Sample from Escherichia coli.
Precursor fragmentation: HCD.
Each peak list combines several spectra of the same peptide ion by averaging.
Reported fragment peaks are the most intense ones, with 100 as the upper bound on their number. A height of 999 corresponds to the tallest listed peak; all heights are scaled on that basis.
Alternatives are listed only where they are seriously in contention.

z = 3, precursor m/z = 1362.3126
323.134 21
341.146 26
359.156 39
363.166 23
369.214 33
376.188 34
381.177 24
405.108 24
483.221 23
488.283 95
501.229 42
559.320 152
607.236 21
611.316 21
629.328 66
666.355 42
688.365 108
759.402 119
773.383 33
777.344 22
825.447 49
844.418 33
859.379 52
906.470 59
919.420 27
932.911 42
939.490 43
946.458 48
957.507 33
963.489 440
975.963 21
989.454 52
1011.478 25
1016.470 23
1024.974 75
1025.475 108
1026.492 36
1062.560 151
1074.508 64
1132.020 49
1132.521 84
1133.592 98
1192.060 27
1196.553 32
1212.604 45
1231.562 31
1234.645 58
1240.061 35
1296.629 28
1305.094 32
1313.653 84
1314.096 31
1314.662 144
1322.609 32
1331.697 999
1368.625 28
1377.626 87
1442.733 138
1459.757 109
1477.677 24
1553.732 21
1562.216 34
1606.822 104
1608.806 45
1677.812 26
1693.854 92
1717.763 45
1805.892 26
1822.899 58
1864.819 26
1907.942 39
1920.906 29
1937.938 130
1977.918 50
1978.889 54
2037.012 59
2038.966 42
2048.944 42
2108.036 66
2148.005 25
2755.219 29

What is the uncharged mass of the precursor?
Result 4083.916 Da; calc: (m/z − 1.00728) × 3.

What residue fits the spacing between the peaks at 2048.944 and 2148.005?
The observed gap, 99.061, agrees with the residue mass of valine (V), 99.068.

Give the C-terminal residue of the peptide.
That is lysine (K).

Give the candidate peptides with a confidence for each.
AADN(+0.98)KKPVNSWTC(+57.02)EDFLAVDESFQPTAVGFAEALNNK [99%]

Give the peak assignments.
{"359.156": "int(DN(+0.98)K)", "363.166": "int(SFQ)", "369.214": "int(PTAV)", "376.188": "int(DFL)", "405.108": "int(C(+57.02)ED)", "483.221": "b5-H2O", "488.283": "y4", "501.229": "b5", "559.320": "y5", "611.316": "b6-H2O", "629.328": "b6", "666.355": "y13^2+", "688.365": "y6", "759.402": "y7", "825.447": "b8", "859.379": "b15^2+", "906.470": "y8", "932.911": "b16^2+", "939.490": "b9", "946.458": "y9-NH3", "963.489": "y9", "989.454": "b17^2+", "1016.470": "b18-NH3^2+", "1024.974": "b18^2+", "1025.475": "b18^2+ isotope", "1062.560": "y10", "1074.508": "b19^2+", "1132.020": "b20^2+", "1132.521": "b20^2+ isotope", "1133.592": "y11", "1196.553": "b21^2+", "1212.604": "b11", "1234.645": "y12", "1240.061": "b22^2+", "1296.629": "b12-NH3", "1305.094": "b23-NH3^2+", "1313.653": "b12", "1314.662": "y13-NH3", "1331.697": "y13", "1368.625": "b24-H2O^2+", "1377.626": "b24^2+", "1442.733": "y14-NH3", "1459.757": "y14", "1606.822": "y15", "1693.854": "y16", "1717.763": "b15", "1805.892": "y17-NH3", "1822.899": "y17", "1864.819": "b16", "1920.906": "y18-NH3", "1937.938": "y18", "1977.918": "b17", "1978.889": "b17 isotope", "2037.012": "y19", "2048.944": "b18", "2108.036": "y20", "2148.005": "b19"}

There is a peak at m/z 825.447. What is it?
The ion b8 gives the peak at m/z 825.447; it corresponds to the first 8 residues (AADNKKPV), charge 1+.

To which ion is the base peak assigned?
At m/z 1331.697 the ion is y13, which denotes the last 13 residues (PTAVGFAEALNNK), charge 1+.

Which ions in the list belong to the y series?
y4, y5, y6, y7, y8, y9, y10, y11, y12, y13, y14, y15, y16, y17, y18, y19 and y20.